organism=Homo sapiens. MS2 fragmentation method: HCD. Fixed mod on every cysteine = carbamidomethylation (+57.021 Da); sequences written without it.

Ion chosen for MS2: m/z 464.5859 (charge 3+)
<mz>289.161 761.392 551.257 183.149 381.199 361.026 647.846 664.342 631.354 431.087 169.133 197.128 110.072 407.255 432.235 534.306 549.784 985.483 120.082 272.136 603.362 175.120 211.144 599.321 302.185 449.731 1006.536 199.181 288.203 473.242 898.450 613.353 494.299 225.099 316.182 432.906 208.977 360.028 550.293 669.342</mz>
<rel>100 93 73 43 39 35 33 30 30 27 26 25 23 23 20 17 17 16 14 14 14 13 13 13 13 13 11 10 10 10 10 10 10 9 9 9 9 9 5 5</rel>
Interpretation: PPVLSHPIFDNR
P(correct): 99%
PTMs: none
Formula: C64H98N18O17
Error: +0.1 ppm
Intensity explained: 81%
Protein match: Transcription factor p65 (RELA, Q04206)
Location: 176-187
Neutral mass: 1390.736 Da
Fragment matches:
- 110.07: H immonium
- 120.08: F immonium
- 169.13: internal PV-CO
- 175.12: y1
- 183.15: internal PI-CO
- 197.13: internal PV
- 211.14: internal PI
- 225.10: internal SH
- 272.14: y2-NH3
- 289.16: y2
- 316.18: b6 2+
- 381.20: y6 2+
- 432.24: y11 3+
- 449.73: y7 2+
- 473.24: internal PIFD
- 494.30: b5
- 534.31: internal PVLSH
- 549.78: y9 2+
- 551.26: y4
- 599.32: y10 2+
- 603.36: a6
- 613.35: b6-H2O
- 631.35: b6
- 647.85: y11 2+
- 664.34: y5
- 761.39: y6
- 898.45: y7
- 985.48: y8